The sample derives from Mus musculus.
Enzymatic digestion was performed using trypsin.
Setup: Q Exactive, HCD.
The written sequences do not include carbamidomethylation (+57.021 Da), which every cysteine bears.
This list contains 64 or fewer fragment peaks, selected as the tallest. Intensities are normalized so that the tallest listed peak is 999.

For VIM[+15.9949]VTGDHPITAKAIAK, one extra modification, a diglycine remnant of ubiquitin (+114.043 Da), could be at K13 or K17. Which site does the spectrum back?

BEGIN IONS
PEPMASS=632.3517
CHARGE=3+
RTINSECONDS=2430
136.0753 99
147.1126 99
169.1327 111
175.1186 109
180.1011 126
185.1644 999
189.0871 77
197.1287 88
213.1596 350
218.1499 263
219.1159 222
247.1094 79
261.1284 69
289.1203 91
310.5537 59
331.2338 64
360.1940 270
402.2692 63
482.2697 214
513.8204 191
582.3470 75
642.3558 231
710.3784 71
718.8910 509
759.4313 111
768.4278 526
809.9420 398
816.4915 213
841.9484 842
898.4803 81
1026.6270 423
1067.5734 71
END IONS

A fit to y1 at 147.1126, y2 at 218.1499 and y3 at 331.2338 is obtained with K13 and not with K17. The modified residue is K13: VIM[+15.9949]VTGDHPITAK[+114.0429]AIAK.

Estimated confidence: very high, 99%
Annotation:
m/z 147.1126: y1
m/z 185.1644: a2
m/z 213.1596: b2
m/z 218.1499: y2
m/z 219.1159: int M[+15.9949]V-CO
m/z 247.1094: int M[+15.9949]V
m/z 261.1284: int IM[+15.9949]
m/z 331.2338: y3
m/z 360.1940: b3
m/z 402.2692: y4
m/z 513.8204: y9++
m/z 582.3470: y10++
m/z 710.3784: y13-NH3++
m/z 718.8910: y13++
m/z 759.4313: y14-H2O++
m/z 768.4278: y14++
m/z 809.9420: y15-CH4SO++
m/z 816.4915: y7
m/z 841.9484: y15++
m/z 898.4803: y16++
m/z 1026.6270: y9